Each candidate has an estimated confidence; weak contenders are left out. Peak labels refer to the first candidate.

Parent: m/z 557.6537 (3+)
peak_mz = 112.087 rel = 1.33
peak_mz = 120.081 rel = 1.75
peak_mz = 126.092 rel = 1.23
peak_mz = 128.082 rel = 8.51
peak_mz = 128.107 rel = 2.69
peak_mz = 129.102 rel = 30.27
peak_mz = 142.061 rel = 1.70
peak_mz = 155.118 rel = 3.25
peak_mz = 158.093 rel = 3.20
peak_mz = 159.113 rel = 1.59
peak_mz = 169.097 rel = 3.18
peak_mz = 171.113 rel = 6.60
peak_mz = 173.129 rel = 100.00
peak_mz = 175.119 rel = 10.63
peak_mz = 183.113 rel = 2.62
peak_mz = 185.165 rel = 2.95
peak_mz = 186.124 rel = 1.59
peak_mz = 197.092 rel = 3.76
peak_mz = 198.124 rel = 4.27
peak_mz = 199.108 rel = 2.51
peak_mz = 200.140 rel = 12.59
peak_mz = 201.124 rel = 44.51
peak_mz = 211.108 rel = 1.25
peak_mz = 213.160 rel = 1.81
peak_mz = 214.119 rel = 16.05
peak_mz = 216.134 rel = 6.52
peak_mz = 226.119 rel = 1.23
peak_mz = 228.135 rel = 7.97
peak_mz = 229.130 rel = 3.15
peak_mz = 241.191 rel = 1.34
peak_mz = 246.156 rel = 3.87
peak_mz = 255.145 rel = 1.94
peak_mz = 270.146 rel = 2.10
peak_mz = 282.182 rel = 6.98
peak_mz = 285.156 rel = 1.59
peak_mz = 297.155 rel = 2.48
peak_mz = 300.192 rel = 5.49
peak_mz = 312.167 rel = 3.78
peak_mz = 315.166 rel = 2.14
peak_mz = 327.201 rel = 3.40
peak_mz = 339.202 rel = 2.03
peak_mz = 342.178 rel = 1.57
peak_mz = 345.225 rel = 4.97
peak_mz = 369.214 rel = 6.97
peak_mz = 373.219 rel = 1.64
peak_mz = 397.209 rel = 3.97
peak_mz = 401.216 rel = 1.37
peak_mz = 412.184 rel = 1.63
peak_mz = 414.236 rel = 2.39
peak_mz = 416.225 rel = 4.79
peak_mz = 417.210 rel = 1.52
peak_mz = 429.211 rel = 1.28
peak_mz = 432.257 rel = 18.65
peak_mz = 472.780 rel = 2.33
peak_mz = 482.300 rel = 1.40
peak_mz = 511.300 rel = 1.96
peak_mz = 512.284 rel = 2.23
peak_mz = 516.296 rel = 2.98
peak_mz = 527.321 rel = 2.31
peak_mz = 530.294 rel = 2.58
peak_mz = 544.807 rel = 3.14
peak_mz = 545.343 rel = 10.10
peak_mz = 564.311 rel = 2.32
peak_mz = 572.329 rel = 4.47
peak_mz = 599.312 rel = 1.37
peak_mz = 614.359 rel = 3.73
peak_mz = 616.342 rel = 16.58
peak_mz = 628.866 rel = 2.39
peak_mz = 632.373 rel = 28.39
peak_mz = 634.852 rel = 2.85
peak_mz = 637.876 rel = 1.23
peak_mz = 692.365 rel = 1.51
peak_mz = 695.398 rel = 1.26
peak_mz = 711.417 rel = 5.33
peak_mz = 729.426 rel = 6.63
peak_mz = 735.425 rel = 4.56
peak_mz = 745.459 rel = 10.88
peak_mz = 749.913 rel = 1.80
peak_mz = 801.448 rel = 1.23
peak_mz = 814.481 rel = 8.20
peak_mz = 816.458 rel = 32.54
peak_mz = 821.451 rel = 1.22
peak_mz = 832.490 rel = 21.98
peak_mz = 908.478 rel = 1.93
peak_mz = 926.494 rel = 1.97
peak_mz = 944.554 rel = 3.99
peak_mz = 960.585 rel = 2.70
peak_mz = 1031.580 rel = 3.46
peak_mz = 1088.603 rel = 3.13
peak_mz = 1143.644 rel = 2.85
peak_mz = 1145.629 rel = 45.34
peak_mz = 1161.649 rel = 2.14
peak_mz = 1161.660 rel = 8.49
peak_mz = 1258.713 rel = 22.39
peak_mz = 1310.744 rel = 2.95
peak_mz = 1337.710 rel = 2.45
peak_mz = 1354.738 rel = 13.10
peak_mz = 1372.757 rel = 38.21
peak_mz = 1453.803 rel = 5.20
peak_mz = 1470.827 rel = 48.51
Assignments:
175.119  y1
246.156  y2
345.225  y3
432.257  y4
545.343  y5
632.373  y6
745.459  y7
832.490  y8
960.585  y9
1161.660  y12
637.876  y13^2
1470.827  y15
201.124  b2
300.192  b3
397.209  b4
926.494  b10
158.093  y1-17
229.130  y2-17
614.359  y6-18
814.481  y8-18
1143.644  y12-18
572.329  y12-18^2
628.866  y13-18^2
1354.738  y14-17
1453.803  y15-17
183.113  b2-18
282.182  b3-18
821.451  b9-18
908.478  b10-18
173.129  a2
369.214  a4
169.097  internal-VN[-17.0265]-28
171.113  internal-LG
185.165  internal-LV-28
197.092  internal-VN[-17.0265]
198.124  internal-SK-18
211.108  internal-N[-17.0265]L
213.160  internal-LV
216.134  internal-SK
228.135  internal-LGG
315.166  internal-LGGS
112.087  immonium R-17
Possible identities:
1) SLVN[-17.0265]LGGSKSISISVAR (moderate, 75%)
2) something else (very low, 25%)

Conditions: Taxonomy: Homo sapiens. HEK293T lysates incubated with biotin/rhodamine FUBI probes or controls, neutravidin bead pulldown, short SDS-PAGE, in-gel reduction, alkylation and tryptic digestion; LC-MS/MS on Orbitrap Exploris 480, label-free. The sample: strain: HEK293T; material: cell lysate pulldown; extract: neutravidin affinity pulldown. The proteins underwent trypsin digestion. What were the spectra measured on? Orbitrap Exploris 480. Processing: isotope clusters collapsed and converted to charge 1; other peaks left as measured.